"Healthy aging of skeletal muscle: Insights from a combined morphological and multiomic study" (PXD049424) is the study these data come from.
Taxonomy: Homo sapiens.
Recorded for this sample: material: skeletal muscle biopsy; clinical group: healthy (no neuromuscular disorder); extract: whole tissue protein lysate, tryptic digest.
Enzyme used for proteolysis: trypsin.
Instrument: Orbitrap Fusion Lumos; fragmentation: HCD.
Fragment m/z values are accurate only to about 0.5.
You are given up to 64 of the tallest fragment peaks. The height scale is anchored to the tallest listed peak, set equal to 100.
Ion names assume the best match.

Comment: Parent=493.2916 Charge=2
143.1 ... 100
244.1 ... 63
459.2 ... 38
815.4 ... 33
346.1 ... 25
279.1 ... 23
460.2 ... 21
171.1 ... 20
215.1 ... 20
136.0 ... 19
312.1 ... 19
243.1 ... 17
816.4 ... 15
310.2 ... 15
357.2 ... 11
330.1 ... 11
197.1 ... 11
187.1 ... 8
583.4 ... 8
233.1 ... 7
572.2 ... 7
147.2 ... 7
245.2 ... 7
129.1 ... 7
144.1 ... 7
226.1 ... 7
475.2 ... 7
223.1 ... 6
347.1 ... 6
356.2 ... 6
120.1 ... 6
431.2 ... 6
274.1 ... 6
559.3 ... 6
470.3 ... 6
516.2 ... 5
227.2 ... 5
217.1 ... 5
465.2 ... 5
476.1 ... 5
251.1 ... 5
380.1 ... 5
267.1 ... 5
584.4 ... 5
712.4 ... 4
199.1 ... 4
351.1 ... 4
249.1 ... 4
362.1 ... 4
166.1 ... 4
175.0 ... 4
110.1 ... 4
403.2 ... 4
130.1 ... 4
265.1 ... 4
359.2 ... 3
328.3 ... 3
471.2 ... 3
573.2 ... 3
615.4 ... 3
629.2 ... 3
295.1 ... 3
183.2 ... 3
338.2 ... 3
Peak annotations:
y1 +K: 147.2
y2 +P: 244.1
y3 +I: 357.2
y4 +L: 470.3
y5 +L: 583.4
y6 +E: 712.4
y7 +C: 815.4
b2 +GI: 171.1
b3 +C: 274.1
b4 +E: 403.2
b5 +L: 516.2
y1-H2O: 129.1
y2-H2O: 226.1
a2: 143.1
y7+i: 816.4
What it could be:
- GICELLIPK, near certain, 99%
Modifications: none; Calculated monoisotopic mass: 984.5678 Da; Error: +0.9 ppm; Bond coverage: 7 of 8; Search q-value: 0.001; Protein match: Myomesin-2 (MYOM2, P54296); Location: 1181-1189; Neutral mass: 984.569 Da; Order not fixed by the main ion series: G1-I2